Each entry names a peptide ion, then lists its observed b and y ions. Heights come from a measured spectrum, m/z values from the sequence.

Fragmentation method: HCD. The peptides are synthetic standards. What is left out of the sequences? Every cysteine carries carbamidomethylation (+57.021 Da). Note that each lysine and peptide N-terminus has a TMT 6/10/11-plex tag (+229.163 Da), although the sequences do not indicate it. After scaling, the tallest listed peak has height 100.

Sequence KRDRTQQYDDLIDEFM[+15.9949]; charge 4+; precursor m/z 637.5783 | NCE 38
166.053/70 [y1+]
294.218/1 [b1++]
313.122/21 [y2+]
372.268/1 [b2++]
429.782/6 [b3++]
457.946/1 [b7+++]
507.832/2 [b4++]
512.300/2 [b8+++]
550.642/26 [b9+++]
587.428/1 [b1+]
588.985/100 [b10+++]
626.679/20 [b11+++]
664.374/6 [b12+++]
686.415/1 [b7++]
702.716/43 [b13+++]
745.731/7 [b14+++]
825.460/7 [b9++]
858.556/2 [b3+]
882.973/24 [b10++]
939.515/8 [b11++]
996.057/2 [b12++]
1053.571/9 [b13++]

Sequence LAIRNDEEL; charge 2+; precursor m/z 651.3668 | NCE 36
132.102/7 [y1+]
261.145/1 [y2+]
342.242/13 [b4++]
343.254/20 [b1+]
399.263/5 [b5++]
414.291/26 [b2+]
456.777/100 [b6++]
521.298/23 [b7++]
527.375/36 [b3+]
585.819/27 [b8++]
775.358/5 [y6+]
888.442/6 [y7+]
912.546/2 [b6+]
959.479/27 [y8+]

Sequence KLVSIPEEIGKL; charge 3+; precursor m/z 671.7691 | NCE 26
350.760/5 [b2++]
400.294/22 [b3++]
443.810/38 [b4++]
489.360/3 [y2+]
500.352/100 [b5++]
507.805/43 [y7++]
546.381/24 [y3+]
613.400/14 [b7++]
659.465/14 [y4+]
677.921/24 [b8++]
734.463/11 [b9++]
788.508/8 [y5+]
886.613/5 [b4+]
917.551/3 [y6+]
999.697/14 [b5+]
1014.603/32 [y7+]
1214.719/3 [y9+]

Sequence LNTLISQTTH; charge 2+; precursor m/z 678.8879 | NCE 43
156.077/100 [y1+]
257.124/17 [y2+]
343.254/17 [b1+]
358.172/3 [y3+]
457.297/25 [b2+]
558.345/82 [b3+]
573.263/2 [y5+]
671.429/84 [b4+]
784.513/30 [b5+]
871.545/13 [b6+]
999.604/5 [b7+]
1100.651/1 [b8+]

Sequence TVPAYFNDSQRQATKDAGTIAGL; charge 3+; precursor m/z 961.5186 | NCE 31
132.102/4 [y1+]
189.123/4 [y2+]
260.160/4 [y3+]
331.218/54 [b1+]
430.286/100 [b2+]
598.376/9 [b4+]
602.351/4 [y7+]
717.378/2 [y8+]
754.888/11 [b11++]
765.944/2 [y13++]
818.918/4 [b12++]
829.973/4 [y14++]
854.436/5 [b13++]
873.489/84 [y15++]
904.960/2 [b14++]
908.508/7 [b6+]
931.003/5 [y16++]
988.024/4 [y17++]
1022.551/4 [b7+]
1061.558/5 [y18++]
1074.636/2 [y9+]
1083.589/2 [b15++]
1137.578/28 [b8+]
1141.103/9 [b16++]
1143.090/4 [y19++]
1175.683/4 [y10+]
1178.608/4 [y20++]
1205.132/4 [b18++]
1224.610/4 [b9+]
1227.135/68 [y21++]
1246.720/2 [y11+]
1255.656/4 [b19++]
1276.669/12 [y22++]
1374.779/2 [y12+]

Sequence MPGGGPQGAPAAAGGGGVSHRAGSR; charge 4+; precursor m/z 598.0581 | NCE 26
361.211/3 [b1+]
469.911/35 [y16+++]
492.260/3 [y10++]
493.591/2 [y17+++]
520.771/2 [y11++]
549.282/10 [y12++]
572.306/4 [b4+]
584.800/8 [y13++]
587.635/6 [y20+++]
620.319/10 [y14++]
629.328/17 [b5+]
655.837/6 [y15++]
704.364/100 [y16++]
739.882/3 [y17++]
768.393/17 [y18++]
832.422/1 [y19++]
854.439/1 [b7+]
911.461/2 [b8+]
982.498/13 [b9+]
983.513/5 [y10+]

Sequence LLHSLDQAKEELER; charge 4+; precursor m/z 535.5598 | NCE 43
175.119/35 [y1+]
297.202/46 [b3++]
304.162/3 [y2+]
340.718/31 [b4++]
343.254/65 [b1+]
397.260/2 [b5++]
417.246/9 [y3+]
454.774/10 [b6++]
456.338/100 [b2+]
488.969/1 [b9+++]
516.798/6 [y6++]
518.803/2 [b7++]
546.288/5 [y4+]
552.317/9 [y7++]
593.397/7 [b3+]
616.346/17 [y8++]
673.859/17 [y9++]
675.331/4 [y5+]
680.429/2 [b4+]
730.401/6 [y10++]
773.917/7 [y11++]

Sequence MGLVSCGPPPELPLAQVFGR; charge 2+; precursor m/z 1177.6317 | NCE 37
175.119/12 [y1+]
232.140/8 [y2+]
361.211/30 [b1+]
379.209/11 [y3+]
418.232/53 [b2+]
478.277/9 [y4+]
531.316/100 [b3+]
606.336/9 [y5+]
630.385/59 [b4+]
662.375/11 [y12++]
677.373/10 [y6+]
717.417/27 [b5+]
790.457/5 [y7+]
877.447/20 [b6+]
887.510/36 [y8+]
934.469/44 [b7+]
1000.594/19 [y9+]
1031.521/8 [b8+]
1226.689/10 [y11+]
1323.742/17 [y12+]
1354.670/6 [b11+]
1420.795/16 [y13+]
1467.754/5 [b12+]
1477.816/8 [y14+]
1724.879/5 [y16+]

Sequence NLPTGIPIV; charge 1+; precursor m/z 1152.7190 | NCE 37
231.170/2 [y2+]
328.223/10 [y3+]
344.213/100 [b1+]
457.297/89 [b2+]
554.350/5 [b3+]
655.398/18 [b4+]
712.419/69 [b5+]
825.503/15 [b6+]